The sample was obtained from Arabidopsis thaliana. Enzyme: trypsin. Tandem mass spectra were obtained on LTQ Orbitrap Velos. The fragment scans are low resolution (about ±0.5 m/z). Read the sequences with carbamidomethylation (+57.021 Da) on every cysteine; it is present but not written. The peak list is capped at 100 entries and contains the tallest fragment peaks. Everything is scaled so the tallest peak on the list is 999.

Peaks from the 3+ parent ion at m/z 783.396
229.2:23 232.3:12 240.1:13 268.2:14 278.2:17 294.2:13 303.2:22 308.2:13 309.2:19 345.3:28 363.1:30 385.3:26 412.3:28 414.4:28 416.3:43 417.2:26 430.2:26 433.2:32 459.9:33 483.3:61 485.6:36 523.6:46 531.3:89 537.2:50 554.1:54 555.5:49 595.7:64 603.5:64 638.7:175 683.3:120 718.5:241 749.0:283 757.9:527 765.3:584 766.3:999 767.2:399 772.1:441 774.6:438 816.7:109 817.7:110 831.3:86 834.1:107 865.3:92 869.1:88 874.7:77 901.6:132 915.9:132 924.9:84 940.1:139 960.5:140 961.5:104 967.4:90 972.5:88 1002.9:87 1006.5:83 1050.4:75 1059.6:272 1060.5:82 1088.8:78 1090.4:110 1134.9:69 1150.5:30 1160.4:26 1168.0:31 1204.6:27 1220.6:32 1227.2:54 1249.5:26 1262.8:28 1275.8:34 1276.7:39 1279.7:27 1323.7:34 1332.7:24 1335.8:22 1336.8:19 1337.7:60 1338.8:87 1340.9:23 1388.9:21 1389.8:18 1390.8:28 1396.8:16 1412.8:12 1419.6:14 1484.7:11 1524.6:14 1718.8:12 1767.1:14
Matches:
1. VQLAETYLSQAALGDAN[Deamidated]ADAIGR, doubtful
2. VQ[Deamidated]LAETYLSQAALGDANADAIGR, doubtful
These differ only in where the modification sits.
Neutral mass: 2347.166 Da
Matched peaks, taking the likeliest candidate:
mz,ion
345.3,y3
412.3,b4
416.3,y4
531.3,y5
537.2,y11^2+
638.7,b12^2+
772.1,b15-H2O^2+ or y16^2+
816.7,b16^2+
865.3,b17-H2O^2+
901.6,b8-NH3
960.5,y10
961.5,y10 isotope
967.4,b19^2+
1002.9,b20^2+
1204.6,b11
1275.8,b12
1388.9,b13
1389.8,b13 isotope